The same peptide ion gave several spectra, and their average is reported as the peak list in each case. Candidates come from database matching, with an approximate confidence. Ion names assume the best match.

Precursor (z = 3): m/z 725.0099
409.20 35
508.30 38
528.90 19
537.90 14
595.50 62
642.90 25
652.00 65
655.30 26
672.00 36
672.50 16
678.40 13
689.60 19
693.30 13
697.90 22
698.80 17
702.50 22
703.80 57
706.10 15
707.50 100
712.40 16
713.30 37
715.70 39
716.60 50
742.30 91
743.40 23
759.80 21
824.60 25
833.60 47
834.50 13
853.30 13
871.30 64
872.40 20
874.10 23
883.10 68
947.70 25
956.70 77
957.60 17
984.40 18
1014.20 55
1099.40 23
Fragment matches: y3 409.20 | y4 508.30 | y5 655.30 | y6 742.30 | y7 871.30 | y8 984.40 | y9 1099.40 | b11^2+ 537.90 | b12^2+ 595.50 | b13^2+ 652.00 | b14^2+ 716.60 | b15^2+ 759.80 | b16^2+ 833.60 | b17^2+ 883.10 | b18^2+ 956.70 | b19^2+ 1014.20 | y7-H2O 853.30 | b11-H2O^2+ 528.90 | b13-H2O^2+ 642.90 | b14-H2O^2+ 707.50 | b16-H2O^2+ 824.60 | b17-H2O^2+ 874.10 | y6 isotope 743.40 | y7 isotope 872.40
Shortlist:
1) LGEHPVSPASVDLESM(ox)VM(ox)DK: 99%
PTMs: oxidation on M16 and oxidation on M18; Calculated mass: 2172.0079 Da; Share of listed intensity explained: 73%; Cleavages seen: 9 of 19; Organism: Schizosaccharomyces pombe; Stretches of unproven order: L1-V11

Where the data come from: Material from Schizosaccharomyces pombe was analysed. The spectra were recorded with CID fragmentation. Low-resolution MS/MS; allow 0.5 m/z on fragment masses.